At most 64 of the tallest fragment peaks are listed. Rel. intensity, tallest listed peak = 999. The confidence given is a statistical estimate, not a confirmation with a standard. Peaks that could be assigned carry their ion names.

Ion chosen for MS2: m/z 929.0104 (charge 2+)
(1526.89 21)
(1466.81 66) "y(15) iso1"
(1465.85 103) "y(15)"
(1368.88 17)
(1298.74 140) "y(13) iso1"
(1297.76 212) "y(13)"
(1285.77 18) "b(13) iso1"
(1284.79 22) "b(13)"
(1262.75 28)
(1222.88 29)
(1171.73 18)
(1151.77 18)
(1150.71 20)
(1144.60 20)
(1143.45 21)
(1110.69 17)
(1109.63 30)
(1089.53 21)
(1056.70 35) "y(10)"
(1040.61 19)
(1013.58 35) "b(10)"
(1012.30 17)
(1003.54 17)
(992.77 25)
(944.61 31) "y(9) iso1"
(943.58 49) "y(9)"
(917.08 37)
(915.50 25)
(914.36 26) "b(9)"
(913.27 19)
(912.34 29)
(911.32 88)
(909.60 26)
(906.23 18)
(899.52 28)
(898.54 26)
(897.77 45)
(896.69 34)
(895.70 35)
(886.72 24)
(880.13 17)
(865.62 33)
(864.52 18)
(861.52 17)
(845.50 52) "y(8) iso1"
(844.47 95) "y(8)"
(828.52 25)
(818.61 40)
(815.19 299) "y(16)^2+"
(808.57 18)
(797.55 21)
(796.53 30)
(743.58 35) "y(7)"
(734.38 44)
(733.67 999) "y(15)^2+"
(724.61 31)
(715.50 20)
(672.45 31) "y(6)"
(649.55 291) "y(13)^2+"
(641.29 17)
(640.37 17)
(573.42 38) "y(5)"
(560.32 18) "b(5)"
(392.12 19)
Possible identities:
#1 DLYPAPGSLVTAVQLQGK (confidence 99%)
PTMs: none
Molecular formula: C84H137N21O26
Calculated monoisotopic mass: 1856.0044 Da
Cleavages seen: 9 of 17
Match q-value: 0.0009
Precursor neutral mass: 1856.006 Da
Order not shown by the fragments: D1-L2, P4-A5, P6-S8, Q14-K18

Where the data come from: The sample: organism: groundwater microbial community; material: filtered groundwater biomass; setting: high-CO2 cold-water geyser groundwater; extract: SDS protein extract, in-gel tryptic digest. For digestion, trypsin was used. Instrument: LTQ Orbitrap Elite; fragmentation: CID. Low-resolution MS/MS; allow 0.5 m/z on fragment masses.